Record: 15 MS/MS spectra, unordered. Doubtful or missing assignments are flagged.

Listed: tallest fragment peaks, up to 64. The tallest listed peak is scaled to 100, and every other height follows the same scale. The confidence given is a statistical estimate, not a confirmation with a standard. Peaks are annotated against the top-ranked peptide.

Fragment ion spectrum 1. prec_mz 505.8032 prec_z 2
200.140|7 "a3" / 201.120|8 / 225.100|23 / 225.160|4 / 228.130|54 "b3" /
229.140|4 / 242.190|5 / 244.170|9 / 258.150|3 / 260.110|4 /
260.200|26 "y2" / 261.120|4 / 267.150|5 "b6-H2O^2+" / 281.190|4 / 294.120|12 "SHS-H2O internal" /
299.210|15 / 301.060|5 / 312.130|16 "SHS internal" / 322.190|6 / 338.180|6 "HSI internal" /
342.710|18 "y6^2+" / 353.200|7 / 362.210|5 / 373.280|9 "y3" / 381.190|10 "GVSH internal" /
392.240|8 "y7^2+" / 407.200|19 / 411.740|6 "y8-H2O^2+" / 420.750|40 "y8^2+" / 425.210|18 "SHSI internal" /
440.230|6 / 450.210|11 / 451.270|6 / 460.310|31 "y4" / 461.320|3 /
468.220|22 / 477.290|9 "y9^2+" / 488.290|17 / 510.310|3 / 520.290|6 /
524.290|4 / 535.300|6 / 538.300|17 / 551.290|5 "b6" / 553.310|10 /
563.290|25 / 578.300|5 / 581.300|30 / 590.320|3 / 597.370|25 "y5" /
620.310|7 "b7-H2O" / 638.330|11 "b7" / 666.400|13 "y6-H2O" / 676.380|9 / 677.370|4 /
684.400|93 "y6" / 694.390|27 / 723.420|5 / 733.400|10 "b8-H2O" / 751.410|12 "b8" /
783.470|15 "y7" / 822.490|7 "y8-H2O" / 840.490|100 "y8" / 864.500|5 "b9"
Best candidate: GLGVSHSILK (99%)

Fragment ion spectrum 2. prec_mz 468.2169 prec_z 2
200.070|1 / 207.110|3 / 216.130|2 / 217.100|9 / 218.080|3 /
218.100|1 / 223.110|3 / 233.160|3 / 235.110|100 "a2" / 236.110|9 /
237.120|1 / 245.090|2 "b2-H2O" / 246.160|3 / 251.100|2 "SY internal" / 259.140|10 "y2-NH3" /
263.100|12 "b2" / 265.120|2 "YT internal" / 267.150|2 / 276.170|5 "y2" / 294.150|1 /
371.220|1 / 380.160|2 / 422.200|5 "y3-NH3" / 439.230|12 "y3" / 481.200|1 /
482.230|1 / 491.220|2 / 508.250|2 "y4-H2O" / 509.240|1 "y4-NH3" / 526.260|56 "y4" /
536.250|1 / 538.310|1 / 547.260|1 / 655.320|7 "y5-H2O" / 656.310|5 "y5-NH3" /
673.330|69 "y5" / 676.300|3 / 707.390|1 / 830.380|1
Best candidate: DFFSYTR (98%)

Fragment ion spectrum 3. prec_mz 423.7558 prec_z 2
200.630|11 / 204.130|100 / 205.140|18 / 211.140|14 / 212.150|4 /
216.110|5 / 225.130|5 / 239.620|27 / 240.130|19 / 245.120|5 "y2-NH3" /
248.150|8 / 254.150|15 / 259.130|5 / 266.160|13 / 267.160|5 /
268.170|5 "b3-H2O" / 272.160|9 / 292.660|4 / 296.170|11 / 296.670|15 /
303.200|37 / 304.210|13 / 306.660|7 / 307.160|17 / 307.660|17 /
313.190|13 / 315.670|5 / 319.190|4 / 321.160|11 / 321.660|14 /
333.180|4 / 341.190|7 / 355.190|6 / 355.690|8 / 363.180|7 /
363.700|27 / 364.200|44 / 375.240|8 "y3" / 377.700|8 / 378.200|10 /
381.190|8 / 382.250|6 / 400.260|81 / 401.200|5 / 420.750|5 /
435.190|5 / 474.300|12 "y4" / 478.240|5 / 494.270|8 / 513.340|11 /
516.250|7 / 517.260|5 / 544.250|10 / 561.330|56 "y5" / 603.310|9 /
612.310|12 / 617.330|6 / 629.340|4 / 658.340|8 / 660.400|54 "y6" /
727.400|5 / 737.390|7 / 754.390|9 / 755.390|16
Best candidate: SVVSVISR (98%)

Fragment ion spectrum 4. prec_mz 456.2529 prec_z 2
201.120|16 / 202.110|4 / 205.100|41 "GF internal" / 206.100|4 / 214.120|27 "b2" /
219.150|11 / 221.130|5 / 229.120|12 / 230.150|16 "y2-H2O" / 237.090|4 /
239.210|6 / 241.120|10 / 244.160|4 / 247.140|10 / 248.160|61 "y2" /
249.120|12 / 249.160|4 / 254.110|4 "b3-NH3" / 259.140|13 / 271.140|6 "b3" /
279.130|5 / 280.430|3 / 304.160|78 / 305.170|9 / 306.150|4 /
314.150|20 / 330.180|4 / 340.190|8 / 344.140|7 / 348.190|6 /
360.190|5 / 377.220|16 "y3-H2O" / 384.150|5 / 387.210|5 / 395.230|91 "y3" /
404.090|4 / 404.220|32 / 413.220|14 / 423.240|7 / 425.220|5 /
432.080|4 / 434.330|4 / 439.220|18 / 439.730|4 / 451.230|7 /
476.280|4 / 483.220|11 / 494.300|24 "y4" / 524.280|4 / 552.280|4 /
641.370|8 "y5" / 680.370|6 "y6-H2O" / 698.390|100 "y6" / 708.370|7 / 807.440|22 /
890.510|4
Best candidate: NVGFVFTK (99%)

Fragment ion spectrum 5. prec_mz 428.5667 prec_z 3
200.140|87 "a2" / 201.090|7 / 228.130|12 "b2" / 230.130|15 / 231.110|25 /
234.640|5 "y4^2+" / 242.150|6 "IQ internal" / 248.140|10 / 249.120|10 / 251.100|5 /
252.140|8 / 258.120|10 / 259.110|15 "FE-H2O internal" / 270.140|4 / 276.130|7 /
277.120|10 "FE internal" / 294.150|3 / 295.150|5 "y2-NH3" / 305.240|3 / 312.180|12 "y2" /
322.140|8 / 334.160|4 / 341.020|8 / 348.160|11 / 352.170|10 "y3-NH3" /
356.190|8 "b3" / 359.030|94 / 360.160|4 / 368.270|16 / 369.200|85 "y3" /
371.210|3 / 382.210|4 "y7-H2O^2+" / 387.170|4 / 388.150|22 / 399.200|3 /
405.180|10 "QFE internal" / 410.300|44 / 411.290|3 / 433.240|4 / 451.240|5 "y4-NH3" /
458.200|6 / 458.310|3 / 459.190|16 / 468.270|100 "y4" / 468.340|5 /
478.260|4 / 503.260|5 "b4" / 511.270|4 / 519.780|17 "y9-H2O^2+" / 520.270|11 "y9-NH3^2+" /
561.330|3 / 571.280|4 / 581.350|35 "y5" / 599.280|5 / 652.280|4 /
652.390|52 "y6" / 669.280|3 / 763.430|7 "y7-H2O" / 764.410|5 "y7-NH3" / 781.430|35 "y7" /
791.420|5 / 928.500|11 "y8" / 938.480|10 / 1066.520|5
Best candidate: NIQFEAIVGHR (99%)

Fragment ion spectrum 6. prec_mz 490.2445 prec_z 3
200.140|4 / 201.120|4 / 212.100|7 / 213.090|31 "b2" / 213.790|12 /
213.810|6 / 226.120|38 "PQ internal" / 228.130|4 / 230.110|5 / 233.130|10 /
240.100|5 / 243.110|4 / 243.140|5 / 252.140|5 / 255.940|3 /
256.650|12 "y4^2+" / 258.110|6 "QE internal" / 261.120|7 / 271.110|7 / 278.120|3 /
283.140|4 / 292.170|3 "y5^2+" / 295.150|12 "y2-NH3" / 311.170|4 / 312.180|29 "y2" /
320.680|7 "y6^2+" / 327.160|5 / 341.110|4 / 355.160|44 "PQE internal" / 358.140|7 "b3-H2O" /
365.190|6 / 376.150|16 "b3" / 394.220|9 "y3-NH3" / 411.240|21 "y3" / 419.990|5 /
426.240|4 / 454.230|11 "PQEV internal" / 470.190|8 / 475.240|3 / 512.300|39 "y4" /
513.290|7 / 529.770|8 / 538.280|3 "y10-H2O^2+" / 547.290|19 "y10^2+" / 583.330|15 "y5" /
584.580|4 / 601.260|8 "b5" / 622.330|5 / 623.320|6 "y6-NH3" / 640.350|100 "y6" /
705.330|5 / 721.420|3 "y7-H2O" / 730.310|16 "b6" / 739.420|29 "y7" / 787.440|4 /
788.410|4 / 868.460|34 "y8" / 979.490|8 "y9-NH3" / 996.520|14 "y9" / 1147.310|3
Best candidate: DPYPQEVGATVHR (99%)

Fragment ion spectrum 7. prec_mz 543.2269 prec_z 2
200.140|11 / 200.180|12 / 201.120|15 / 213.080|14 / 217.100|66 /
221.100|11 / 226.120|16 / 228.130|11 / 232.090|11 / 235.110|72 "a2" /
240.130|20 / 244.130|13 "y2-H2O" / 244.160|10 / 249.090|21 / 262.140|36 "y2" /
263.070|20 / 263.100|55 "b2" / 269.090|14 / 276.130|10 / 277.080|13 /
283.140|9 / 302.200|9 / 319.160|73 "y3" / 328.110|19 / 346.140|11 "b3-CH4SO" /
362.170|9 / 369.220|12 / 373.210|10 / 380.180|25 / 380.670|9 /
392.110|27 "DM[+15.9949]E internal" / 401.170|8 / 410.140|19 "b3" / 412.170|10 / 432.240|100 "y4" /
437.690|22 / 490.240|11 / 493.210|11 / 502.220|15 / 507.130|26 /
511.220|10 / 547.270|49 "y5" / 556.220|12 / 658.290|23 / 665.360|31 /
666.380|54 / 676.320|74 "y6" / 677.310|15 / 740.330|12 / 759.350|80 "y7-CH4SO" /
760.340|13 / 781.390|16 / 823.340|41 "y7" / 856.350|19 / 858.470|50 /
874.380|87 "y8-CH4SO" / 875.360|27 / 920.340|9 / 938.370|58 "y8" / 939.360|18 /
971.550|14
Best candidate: FDM[+15.9949]EDLGDK (99%)

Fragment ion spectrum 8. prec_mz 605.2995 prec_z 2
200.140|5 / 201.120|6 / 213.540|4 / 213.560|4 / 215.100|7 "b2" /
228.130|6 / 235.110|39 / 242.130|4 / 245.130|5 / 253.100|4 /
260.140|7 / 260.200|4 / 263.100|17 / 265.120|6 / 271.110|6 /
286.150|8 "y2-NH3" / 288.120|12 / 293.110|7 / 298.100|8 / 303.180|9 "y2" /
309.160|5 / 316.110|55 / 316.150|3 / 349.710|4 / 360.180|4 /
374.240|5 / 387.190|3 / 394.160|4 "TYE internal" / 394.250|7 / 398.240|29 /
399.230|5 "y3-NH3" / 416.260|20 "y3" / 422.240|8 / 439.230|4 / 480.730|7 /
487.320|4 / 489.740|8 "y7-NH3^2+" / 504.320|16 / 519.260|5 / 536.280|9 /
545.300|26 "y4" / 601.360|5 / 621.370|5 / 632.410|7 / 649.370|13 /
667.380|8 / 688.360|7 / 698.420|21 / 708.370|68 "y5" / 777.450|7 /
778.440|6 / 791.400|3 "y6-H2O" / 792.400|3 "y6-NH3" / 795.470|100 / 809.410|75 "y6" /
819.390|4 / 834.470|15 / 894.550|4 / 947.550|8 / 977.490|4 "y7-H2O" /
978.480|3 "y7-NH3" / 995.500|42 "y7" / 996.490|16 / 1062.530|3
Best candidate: DVWTYELQR (99%)

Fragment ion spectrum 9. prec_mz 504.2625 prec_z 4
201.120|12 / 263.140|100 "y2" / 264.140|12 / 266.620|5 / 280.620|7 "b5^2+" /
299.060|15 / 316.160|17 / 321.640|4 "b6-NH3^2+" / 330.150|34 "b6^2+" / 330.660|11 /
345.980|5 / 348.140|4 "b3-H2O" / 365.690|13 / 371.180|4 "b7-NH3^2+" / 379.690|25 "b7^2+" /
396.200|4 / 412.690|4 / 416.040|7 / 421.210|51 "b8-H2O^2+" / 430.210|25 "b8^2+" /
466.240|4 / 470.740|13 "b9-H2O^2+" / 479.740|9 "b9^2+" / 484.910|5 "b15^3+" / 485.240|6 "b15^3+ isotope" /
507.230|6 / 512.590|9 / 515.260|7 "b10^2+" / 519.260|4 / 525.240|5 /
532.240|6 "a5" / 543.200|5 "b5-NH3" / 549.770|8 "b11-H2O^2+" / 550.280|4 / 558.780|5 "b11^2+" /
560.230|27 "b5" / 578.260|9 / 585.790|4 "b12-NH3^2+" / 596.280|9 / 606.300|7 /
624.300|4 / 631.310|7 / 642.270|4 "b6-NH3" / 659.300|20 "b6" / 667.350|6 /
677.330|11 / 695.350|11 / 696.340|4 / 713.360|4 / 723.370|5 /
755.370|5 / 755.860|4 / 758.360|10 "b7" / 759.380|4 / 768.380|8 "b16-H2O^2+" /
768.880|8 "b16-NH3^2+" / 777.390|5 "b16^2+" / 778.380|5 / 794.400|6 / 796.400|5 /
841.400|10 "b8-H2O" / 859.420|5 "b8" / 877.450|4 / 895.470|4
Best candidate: NNHGHVVTVASAAGHTVVPF (99%)

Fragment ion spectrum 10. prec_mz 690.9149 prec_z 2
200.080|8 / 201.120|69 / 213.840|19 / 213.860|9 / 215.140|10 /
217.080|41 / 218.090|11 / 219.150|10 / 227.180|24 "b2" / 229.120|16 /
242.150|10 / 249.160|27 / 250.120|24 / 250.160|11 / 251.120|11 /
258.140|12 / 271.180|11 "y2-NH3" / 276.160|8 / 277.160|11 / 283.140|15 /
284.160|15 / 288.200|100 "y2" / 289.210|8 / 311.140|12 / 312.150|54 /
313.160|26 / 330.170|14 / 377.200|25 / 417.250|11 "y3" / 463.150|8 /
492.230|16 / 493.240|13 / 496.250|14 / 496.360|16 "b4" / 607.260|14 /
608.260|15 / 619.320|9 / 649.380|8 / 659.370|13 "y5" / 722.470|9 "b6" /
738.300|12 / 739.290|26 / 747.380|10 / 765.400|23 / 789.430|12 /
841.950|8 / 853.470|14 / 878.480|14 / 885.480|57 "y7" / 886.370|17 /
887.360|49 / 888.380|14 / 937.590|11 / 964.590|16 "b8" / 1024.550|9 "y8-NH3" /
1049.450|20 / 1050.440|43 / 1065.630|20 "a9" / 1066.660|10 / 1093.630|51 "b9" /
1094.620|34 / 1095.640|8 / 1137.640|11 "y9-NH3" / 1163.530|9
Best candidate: ILLRPELEELR (55%) or anything else (45%)

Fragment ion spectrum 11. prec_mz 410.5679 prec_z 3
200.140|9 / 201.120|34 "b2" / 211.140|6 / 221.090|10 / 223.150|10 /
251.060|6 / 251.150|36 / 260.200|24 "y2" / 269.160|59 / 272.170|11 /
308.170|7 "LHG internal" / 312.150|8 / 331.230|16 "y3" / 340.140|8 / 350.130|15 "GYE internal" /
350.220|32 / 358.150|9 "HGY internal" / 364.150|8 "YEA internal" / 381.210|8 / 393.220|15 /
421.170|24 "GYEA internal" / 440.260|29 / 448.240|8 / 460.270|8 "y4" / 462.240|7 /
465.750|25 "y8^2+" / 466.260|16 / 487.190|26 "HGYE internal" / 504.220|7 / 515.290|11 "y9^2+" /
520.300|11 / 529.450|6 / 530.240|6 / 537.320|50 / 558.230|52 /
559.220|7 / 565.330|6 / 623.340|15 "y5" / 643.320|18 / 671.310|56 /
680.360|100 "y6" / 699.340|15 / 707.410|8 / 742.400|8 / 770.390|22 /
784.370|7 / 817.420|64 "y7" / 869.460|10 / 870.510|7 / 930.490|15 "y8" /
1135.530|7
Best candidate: TVVLHGYEALK (99%)

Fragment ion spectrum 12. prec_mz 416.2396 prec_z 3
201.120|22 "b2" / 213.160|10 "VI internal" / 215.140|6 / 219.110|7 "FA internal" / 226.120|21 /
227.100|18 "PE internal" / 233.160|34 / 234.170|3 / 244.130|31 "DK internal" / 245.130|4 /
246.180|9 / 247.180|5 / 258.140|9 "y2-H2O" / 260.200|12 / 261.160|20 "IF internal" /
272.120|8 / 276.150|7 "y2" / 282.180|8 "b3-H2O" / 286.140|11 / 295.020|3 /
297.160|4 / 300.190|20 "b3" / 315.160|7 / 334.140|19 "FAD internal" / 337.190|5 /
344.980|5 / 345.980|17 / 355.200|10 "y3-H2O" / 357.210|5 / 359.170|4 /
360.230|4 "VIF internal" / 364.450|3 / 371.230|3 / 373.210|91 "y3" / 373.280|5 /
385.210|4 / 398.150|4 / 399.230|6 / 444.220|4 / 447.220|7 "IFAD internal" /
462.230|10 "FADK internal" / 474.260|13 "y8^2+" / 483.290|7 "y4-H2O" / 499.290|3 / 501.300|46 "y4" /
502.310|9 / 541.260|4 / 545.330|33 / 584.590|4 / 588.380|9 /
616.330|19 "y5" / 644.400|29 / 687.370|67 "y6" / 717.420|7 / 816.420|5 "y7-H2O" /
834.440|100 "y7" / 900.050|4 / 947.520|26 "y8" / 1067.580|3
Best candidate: LSVIFADKPEK (99%)

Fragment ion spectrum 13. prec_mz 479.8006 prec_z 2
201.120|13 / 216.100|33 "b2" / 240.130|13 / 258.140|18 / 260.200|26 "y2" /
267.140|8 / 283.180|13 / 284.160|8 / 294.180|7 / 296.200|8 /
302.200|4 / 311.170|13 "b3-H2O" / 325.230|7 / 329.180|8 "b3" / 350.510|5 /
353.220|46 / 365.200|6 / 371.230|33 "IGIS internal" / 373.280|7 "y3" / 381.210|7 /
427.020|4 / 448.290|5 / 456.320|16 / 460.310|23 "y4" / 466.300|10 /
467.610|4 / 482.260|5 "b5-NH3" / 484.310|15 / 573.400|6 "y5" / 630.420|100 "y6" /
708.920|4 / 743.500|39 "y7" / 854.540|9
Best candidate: NTIGISLIK (99%)

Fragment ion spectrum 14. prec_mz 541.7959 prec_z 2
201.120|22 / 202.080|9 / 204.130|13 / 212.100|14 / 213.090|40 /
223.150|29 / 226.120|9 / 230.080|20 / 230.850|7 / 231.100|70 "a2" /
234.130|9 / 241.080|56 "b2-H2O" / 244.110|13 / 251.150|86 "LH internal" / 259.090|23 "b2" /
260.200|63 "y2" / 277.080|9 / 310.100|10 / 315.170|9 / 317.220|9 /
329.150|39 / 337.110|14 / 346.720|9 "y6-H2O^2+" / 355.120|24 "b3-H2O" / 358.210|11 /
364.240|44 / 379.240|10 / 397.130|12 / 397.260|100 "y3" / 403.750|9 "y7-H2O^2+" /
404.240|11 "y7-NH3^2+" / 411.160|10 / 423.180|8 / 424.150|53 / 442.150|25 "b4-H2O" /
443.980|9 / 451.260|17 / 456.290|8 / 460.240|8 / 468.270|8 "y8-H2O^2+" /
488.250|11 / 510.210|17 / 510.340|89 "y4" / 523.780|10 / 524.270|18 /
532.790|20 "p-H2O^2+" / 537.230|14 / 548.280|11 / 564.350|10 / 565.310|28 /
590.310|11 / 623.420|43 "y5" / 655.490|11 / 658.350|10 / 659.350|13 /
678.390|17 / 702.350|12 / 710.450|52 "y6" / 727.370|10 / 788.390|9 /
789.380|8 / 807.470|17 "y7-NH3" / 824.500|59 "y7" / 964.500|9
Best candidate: EENSLLHLK (99%)

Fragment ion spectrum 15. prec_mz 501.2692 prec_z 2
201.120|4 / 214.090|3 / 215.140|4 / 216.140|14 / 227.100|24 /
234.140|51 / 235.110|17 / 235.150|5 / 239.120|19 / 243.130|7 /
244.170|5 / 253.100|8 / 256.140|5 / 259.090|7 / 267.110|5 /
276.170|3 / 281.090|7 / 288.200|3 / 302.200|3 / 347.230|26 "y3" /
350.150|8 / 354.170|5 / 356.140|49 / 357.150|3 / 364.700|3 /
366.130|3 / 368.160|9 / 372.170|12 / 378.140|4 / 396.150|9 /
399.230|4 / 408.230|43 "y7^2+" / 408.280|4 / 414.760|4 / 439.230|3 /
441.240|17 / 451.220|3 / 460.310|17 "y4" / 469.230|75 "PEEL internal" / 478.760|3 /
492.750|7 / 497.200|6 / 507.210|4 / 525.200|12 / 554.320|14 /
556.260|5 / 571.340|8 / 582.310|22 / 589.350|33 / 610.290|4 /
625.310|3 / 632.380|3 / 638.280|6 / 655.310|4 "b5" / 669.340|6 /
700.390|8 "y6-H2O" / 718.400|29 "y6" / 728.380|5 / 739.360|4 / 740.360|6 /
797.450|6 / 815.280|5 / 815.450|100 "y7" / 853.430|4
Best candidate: WPEELISK (99%)

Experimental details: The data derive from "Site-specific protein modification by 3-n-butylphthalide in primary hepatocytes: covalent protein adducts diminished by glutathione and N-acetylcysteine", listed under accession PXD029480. The origin of the sample is Rattus norvegicus. The study compares the hepatotoxicity of 3-n-butylphthalide and its major metabolites in primary human and rat hepatocytes, and maps covalent protein adducts formed by the reactive metabolite 3-OH-NBP. It also tests whether glutathione or N-acetylcysteine reduces these adducts. The single deposited run appears to be a control sample from rat hepatocytes. The proteins were cleaved with trypsin. Analysis was carried out on Q Exactive HF-X.